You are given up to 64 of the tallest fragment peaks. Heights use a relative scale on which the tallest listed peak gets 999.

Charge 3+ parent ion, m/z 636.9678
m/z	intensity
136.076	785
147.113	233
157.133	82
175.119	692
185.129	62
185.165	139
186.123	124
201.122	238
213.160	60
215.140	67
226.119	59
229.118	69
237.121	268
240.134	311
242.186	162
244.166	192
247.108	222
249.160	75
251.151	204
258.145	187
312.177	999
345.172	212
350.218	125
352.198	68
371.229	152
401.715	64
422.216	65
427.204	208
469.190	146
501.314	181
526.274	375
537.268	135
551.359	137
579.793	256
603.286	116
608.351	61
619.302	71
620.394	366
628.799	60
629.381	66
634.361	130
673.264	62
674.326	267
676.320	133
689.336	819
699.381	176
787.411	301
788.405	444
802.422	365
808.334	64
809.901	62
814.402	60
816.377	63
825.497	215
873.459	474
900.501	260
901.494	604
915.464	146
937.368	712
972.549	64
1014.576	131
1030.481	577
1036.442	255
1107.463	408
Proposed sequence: TYEHYNEVALYVDHR
Match confidence: 99%
Mods: none; Formula: C86H121N23O27; Theoretical neutral mass: 1907.8802 Da; Error: +0.7 ppm; Bonds covered: 9 of 14; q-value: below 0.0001; Order not fixed by the main ion series: T1-N6
Explained peaks: 136.076 imm(Y), 157.133 int. AL-CO, 175.119 y1, 185.129 int. AL, 201.122 int. EV-CO, 229.118 int. EV, 237.121 a2, 247.108 b2-H2O, 312.177 y2, 345.172 y5++, 401.715 y6++, 427.204 y3, 469.190 b7++, 526.274 y4, 689.336 y5, 802.422 y6, 808.334 b6, 873.459 y7, 937.368 b7, 1036.442 b8, 1107.463 b9
Another precursor seems to contribute: GTVIIIANQGER [z=2] - 258.145 b3, 371.229 b4, 603.286 y5, 674.326 y6, 787.411 y7

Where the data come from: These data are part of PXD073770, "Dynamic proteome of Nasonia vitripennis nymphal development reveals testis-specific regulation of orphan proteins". The sample derives from Nasonia vitripennis. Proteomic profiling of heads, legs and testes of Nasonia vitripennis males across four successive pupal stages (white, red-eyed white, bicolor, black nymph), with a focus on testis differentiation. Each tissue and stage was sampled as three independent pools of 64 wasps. The proteins underwent trypsin digestion. Spectra were acquired on Q Exactive HF.